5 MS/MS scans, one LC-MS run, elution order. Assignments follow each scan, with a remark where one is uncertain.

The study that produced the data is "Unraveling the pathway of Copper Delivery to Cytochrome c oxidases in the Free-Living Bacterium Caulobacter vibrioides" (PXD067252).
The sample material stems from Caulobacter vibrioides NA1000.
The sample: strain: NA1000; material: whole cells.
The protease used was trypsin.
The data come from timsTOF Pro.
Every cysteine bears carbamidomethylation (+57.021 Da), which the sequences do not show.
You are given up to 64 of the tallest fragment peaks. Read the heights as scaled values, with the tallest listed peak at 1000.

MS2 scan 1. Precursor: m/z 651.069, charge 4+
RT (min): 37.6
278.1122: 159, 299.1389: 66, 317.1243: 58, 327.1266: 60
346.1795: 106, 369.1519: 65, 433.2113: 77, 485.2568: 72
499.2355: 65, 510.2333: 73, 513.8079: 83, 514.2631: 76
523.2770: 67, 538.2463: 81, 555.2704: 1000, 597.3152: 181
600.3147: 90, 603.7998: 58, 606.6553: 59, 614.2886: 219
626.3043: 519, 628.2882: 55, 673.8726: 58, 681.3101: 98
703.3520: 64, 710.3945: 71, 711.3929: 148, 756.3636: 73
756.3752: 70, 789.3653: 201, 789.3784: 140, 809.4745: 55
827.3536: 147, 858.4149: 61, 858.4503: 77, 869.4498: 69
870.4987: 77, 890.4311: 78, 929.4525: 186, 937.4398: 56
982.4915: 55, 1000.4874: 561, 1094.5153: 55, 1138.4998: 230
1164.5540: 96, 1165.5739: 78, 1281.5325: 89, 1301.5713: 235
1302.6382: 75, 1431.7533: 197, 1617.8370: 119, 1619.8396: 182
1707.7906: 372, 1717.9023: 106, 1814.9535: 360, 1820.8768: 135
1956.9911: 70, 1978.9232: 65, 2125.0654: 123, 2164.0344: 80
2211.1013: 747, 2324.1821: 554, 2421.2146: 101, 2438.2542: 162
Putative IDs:
* YNISGDHPVWSGFDRPITGGLGAGK - 0.90
Peak annotations:
278.1122: 159 [b2+], 299.1389: 66 [unknown], 317.1243: 58 [unknown], 327.1266: 60 [unknown]
346.1795: 106 [unknown], 369.1519: 65 [unknown], 433.2113: 77 [unknown], 485.2568: 72 [unknown]
499.2355: 65 [unknown], 510.2333: 73 [unknown], 513.8079: 83 [y11++], 514.2631: 76 [unknown]
523.2770: 67 [unknown], 538.2463: 81 [unknown], 555.2704: 1000 [unknown], 597.3152: 181 [unknown]
600.3147: 90 [unknown], 603.7998: 58 [unknown], 606.6553: 59 [unknown], 614.2886: 219 [unknown]
626.3043: 519 [unknown], 628.2882: 55 [unknown], 673.8726: 58 [unknown], 681.3101: 98 [unknown]
703.3520: 64 [unknown], 710.3945: 71 [unknown], 711.3929: 148 [unknown], 756.3636: 73 [unknown]
756.3752: 70 [unknown], 789.3653: 201 [unknown], 789.3784: 140 [unknown], 809.4745: 55 [unknown]
827.3536: 147 [unknown], 858.4149: 61 [unknown], 858.4503: 77 [unknown], 869.4498: 69 [unknown]
870.4987: 77 [y10+], 890.4311: 78 [unknown], 929.4525: 186 [unknown], 937.4398: 56 [unknown]
982.4915: 55 [unknown], 1000.4874: 561 [unknown], 1094.5153: 55 [unknown], 1138.4998: 230 [unknown]
1164.5540: 96 [unknown], 1165.5739: 78 [unknown], 1281.5325: 89 [unknown], 1301.5713: 235 [unknown]
1302.6382: 75 [unknown], 1431.7533: 197 [unknown], 1617.8370: 119 [unknown], 1619.8396: 182 [unknown]
1707.7906: 372 [unknown], 1717.9023: 106 [y17+], 1814.9535: 360 [y18+], 1820.8768: 135 [unknown]
1956.9911: 70 [unknown], 1978.9232: 65 [unknown], 2125.0654: 123 [unknown], 2164.0344: 80 [unknown]
2211.1013: 747 [y22+], 2324.1821: 554 [y23+], 2421.2146: 101 [y24-NH3+], 2438.2542: 162 [y24+]

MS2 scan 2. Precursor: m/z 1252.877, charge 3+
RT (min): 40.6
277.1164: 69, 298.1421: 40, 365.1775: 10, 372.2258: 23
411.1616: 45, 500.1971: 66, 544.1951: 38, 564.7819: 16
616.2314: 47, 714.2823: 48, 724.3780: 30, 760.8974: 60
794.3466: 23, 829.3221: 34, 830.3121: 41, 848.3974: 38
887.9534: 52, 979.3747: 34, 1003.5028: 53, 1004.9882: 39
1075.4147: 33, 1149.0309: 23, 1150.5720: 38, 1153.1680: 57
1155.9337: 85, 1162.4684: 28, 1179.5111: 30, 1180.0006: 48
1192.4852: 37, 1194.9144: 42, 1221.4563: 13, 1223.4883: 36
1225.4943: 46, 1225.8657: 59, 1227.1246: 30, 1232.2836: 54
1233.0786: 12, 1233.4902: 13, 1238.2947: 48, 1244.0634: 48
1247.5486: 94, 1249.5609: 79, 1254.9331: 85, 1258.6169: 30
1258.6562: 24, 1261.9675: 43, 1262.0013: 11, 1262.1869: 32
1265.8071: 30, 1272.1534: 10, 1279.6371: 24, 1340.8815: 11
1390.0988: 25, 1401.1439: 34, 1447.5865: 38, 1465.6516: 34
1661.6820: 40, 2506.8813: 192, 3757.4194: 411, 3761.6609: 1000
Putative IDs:
* APESDDVDEDWDIEDDHPTGAPAAMVIAETQAAM(ox)K - 0.45
* APESDDVDEDWDIEDDHPTGAPAAM(ox)VIAETQAAMK - 0.15
The peaks do not settle the modification site.
Peak annotations, assuming the first:
277.1164: 69 [y2-NH3+], 298.1421: 40 [b3+], 365.1775: 10 [unknown], 372.2258: 23 [y4-CH4SO+]
411.1616: 45 [unknown], 500.1971: 66 [b5+], 544.1951: 38 [unknown], 564.7819: 16 [unknown]
616.2314: 47 [unknown], 714.2823: 48 [b7+], 724.3780: 30 [y14++], 760.8974: 60 [unknown]
794.3466: 23 [unknown], 829.3221: 34 [b8+], 830.3121: 41 [unknown], 848.3974: 38 [y8-NH3+]
887.9534: 52 [unknown], 979.3747: 34 [unknown], 1003.5028: 53 [unknown], 1004.9882: 39 [y20-NH3++]
1075.4147: 33 [unknown], 1149.0309: 23 [unknown], 1150.5720: 38 [unknown], 1153.1680: 57 [unknown]
1155.9337: 85 [unknown], 1162.4684: 28 [unknown], 1179.5111: 30 [unknown], 1180.0006: 48 [unknown]
1192.4852: 37 [unknown], 1194.9144: 42 [unknown], 1221.4563: 13 [unknown], 1223.4883: 36 [unknown]
1225.4943: 46 [unknown], 1225.8657: 59 [unknown], 1227.1246: 30 [unknown], 1232.2836: 54 [unknown]
1233.0786: 12 [unknown], 1233.4902: 13 [unknown], 1238.2947: 48 [unknown], 1244.0634: 48 [unknown]
1247.5486: 94 [unknown], 1249.5609: 79 [y24++], 1254.9331: 85 [unknown], 1258.6169: 30 [unknown]
1258.6562: 24 [unknown], 1261.9675: 43 [unknown], 1262.0013: 11 [unknown], 1262.1869: 32 [unknown]
1265.8071: 30 [unknown], 1272.1534: 10 [unknown], 1279.6371: 24 [y12+], 1340.8815: 11 [unknown]
1390.0988: 25 [unknown], 1401.1439: 34 [unknown], 1447.5865: 38 [unknown], 1465.6516: 34 [unknown]
1661.6820: 40 [unknown], 2506.8813: 192 [unknown], 3757.4194: 411 [unknown], 3761.6609: 1000 [unknown]

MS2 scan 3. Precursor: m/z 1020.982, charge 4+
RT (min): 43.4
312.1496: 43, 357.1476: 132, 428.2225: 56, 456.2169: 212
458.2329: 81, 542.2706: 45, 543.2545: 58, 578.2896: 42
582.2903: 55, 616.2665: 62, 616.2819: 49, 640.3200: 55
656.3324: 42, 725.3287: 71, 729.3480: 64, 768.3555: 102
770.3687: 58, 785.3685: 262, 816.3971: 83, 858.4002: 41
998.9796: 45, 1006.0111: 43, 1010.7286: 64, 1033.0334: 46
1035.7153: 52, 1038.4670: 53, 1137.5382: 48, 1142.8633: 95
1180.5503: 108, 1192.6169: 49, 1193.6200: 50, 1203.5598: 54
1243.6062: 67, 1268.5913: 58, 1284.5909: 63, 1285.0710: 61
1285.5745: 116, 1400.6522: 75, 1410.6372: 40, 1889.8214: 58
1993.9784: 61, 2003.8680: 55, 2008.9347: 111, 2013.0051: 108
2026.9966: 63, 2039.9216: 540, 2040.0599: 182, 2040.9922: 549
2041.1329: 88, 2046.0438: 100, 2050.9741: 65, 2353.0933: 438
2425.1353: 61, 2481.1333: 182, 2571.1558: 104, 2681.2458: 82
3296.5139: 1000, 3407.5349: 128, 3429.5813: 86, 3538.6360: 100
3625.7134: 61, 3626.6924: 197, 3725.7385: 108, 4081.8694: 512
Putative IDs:
* NGANVSLEPGGQFELSGAPLSTMHEICEETGQHLDEVK - 0.90
Peak annotations:
312.1496: 43 [unknown], 357.1476: 132 [b4+], 428.2225: 56 [a5+], 456.2169: 212 [b5+]
458.2329: 81 [unknown], 542.2706: 45 [unknown], 543.2545: 58 [b6+], 578.2896: 42 [y10++]
582.2903: 55 [unknown], 616.2665: 62 [int. PGGQFE], 616.2819: 49 [unknown], 640.3200: 55 [unknown]
656.3324: 42 [b7+], 725.3287: 71 [unknown], 729.3480: 64 [unknown], 768.3555: 102 [b8-NH3+]
770.3687: 58 [y13-H2O++], 785.3685: 262 [b8+], 816.3971: 83 [unknown], 858.4002: 41 [unknown]
998.9796: 45 [unknown], 1006.0111: 43 [unknown], 1010.7286: 64 [unknown], 1033.0334: 46 [unknown]
1035.7153: 52 [unknown], 1038.4670: 53 [unknown], 1137.5382: 48 [y10-H2O+], 1142.8633: 95 [unknown]
1180.5503: 108 [unknown], 1192.6169: 49 [unknown], 1193.6200: 50 [unknown], 1203.5598: 54 [y21-H2O++]
1243.6062: 67 [unknown], 1268.5913: 58 [unknown], 1284.5909: 63 [y11+], 1285.0710: 61 [unknown]
1285.5745: 116 [unknown], 1400.6522: 75 [b14+], 1410.6372: 40 [unknown], 1889.8214: 58 [unknown]
1993.9784: 61 [unknown], 2003.8680: 55 [unknown], 2008.9347: 111 [b21-NH3+], 2013.0051: 108 [unknown]
2026.9966: 63 [unknown], 2039.9216: 540 [unknown], 2040.0599: 182 [unknown], 2040.9922: 549 [unknown]
2041.1329: 88 [unknown], 2046.0438: 100 [unknown], 2050.9741: 65 [unknown], 2353.0933: 438 [y20+]
2425.1353: 61 [unknown], 2481.1333: 182 [y22+], 2571.1558: 104 [unknown], 2681.2458: 82 [y24+]
3296.5139: 1000 [y30+], 3407.5349: 128 [y31-H2O+], 3429.5813: 86 [unknown], 3538.6360: 100 [y32+]
3625.7134: 61 [y33+], 3626.6924: 197 [y33+ isotope], 3725.7385: 108 [unknown], 4081.8694: 512 [unknown]

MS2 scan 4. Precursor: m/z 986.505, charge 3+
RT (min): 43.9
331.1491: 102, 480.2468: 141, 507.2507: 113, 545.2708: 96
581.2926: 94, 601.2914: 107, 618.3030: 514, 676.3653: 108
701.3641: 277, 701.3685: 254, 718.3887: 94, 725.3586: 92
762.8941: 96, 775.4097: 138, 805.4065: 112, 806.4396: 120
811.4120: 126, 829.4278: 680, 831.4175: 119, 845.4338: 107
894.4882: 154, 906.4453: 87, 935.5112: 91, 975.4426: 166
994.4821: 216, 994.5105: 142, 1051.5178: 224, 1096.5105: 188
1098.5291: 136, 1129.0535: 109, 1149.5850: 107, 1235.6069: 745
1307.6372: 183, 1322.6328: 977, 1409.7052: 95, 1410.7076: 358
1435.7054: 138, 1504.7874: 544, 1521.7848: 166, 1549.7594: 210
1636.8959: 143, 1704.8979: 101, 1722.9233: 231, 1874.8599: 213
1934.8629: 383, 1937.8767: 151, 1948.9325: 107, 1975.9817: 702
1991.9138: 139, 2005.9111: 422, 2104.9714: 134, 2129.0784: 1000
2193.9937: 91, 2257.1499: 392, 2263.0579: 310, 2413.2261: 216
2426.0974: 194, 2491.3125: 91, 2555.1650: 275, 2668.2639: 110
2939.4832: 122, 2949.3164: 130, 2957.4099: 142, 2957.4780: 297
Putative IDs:
* MAQTLGVQPGDPITIISPSGPATAFGSSTR - 0.90
Peak annotations:
331.1491: 102 [b3+], 480.2468: 141 [int. PGDPI], 507.2507: 113 [y5+], 545.2708: 96 [b5+]
581.2926: 94 [int. PGDPIT], 601.2914: 107 [unknown], 618.3030: 514 [y13++], 676.3653: 108 [unknown]
701.3641: 277 [b7+], 701.3685: 254 [unknown], 718.3887: 94 [unknown], 725.3586: 92 [y7+]
762.8941: 96 [unknown], 775.4097: 138 [unknown], 805.4065: 112 [unknown], 806.4396: 120 [unknown]
811.4120: 126 [b8-H2O+], 829.4278: 680 [b8+], 831.4175: 119 [unknown], 845.4338: 107 [unknown]
894.4882: 154 [unknown], 906.4453: 87 [unknown], 935.5112: 91 [unknown], 975.4426: 166 [unknown]
994.4821: 216 [y10+], 994.5105: 142 [unknown], 1051.5178: 224 [y11+], 1096.5105: 188 [unknown]
1098.5291: 136 [b11+], 1129.0535: 109 [unknown], 1149.5850: 107 [unknown], 1235.6069: 745 [y13+]
1307.6372: 183 [unknown], 1322.6328: 977 [y14+], 1409.7052: 95 [b14+], 1410.7076: 358 [unknown]
1435.7054: 138 [y15+], 1504.7874: 544 [b15-H2O+], 1521.7848: 166 [unknown], 1549.7594: 210 [unknown]
1636.8959: 143 [unknown], 1704.8979: 101 [b17-H2O+], 1722.9233: 231 [b17+], 1874.8599: 213 [unknown]
1934.8629: 383 [unknown], 1937.8767: 151 [unknown], 1948.9325: 107 [unknown], 1975.9817: 702 [unknown]
1991.9138: 139 [unknown], 2005.9111: 422 [unknown], 2104.9714: 134 [unknown], 2129.0784: 1000 [y22+]
2193.9937: 91 [unknown], 2257.1499: 392 [y23+], 2263.0579: 310 [unknown], 2413.2261: 216 [y25+]
2426.0974: 194 [unknown], 2491.3125: 91 [unknown], 2555.1650: 275 [unknown], 2668.2639: 110 [unknown]
2939.4832: 122 [unknown], 2949.3164: 130 [unknown], 2957.4099: 142 [unknown], 2957.4780: 297 [unknown]

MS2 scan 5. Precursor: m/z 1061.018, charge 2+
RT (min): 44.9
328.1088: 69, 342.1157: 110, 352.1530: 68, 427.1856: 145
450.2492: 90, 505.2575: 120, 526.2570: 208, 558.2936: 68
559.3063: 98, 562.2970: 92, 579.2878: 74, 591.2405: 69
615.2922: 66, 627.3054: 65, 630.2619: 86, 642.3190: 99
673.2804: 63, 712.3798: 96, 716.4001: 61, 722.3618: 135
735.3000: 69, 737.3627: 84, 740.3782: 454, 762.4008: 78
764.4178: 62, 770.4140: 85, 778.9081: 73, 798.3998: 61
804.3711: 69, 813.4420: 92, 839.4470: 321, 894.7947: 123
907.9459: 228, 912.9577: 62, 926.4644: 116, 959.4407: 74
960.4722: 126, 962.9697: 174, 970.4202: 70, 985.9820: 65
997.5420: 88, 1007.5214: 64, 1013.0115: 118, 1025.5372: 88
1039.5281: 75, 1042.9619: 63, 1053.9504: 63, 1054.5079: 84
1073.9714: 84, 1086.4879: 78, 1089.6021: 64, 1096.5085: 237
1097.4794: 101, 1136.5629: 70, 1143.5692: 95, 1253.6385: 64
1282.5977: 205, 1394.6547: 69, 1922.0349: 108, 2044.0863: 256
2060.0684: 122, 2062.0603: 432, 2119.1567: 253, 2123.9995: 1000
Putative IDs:
* VPDDVTIVWPDDNFGYIR - 0.90
Peak annotations:
328.1088: 69 [unknown], 342.1157: 110 [unknown], 352.1530: 68 [unknown], 427.1856: 145 [b4+]
450.2492: 90 [unknown], 505.2575: 120 [unknown], 526.2570: 208 [b5+], 558.2936: 68 [unknown]
559.3063: 98 [unknown], 562.2970: 92 [unknown], 579.2878: 74 [unknown], 591.2405: 69 [unknown]
615.2922: 66 [unknown], 627.3054: 65 [b6+], 630.2619: 86 [unknown], 642.3190: 99 [unknown]
673.2804: 63 [unknown], 712.3798: 96 [unknown], 716.4001: 61 [unknown], 722.3618: 135 [b7-H2O+]
735.3000: 69 [unknown], 737.3627: 84 [unknown], 740.3782: 454 [b7+], 762.4008: 78 [unknown]
764.4178: 62 [unknown], 770.4140: 85 [unknown], 778.9081: 73 [unknown], 798.3998: 61 [y13++]
804.3711: 69 [unknown], 813.4420: 92 [unknown], 839.4470: 321 [b8+], 894.7947: 123 [unknown]
907.9459: 228 [unknown], 912.9577: 62 [unknown], 926.4644: 116 [unknown], 959.4407: 74 [unknown]
960.4722: 126 [unknown], 962.9697: 174 [y16++], 970.4202: 70 [unknown], 985.9820: 65 [unknown]
997.5420: 88 [a9+], 1007.5214: 64 [b9-H2O+], 1013.0115: 118 [unknown], 1025.5372: 88 [b9+]
1039.5281: 75 [unknown], 1042.9619: 63 [unknown], 1053.9504: 63 [unknown], 1054.5079: 84 [unknown]
1073.9714: 84 [unknown], 1086.4879: 78 [unknown], 1089.6021: 64 [unknown], 1096.5085: 237 [y9+]
1097.4794: 101 [unknown], 1136.5629: 70 [unknown], 1143.5692: 95 [unknown], 1253.6385: 64 [unknown]
1282.5977: 205 [y10+], 1394.6547: 69 [unknown], 1922.0349: 108 [unknown], 2044.0863: 256 [unknown]
2060.0684: 122 [unknown], 2062.0603: 432 [unknown], 2119.1567: 253 [unknown], 2123.9995: 1000 [unknown]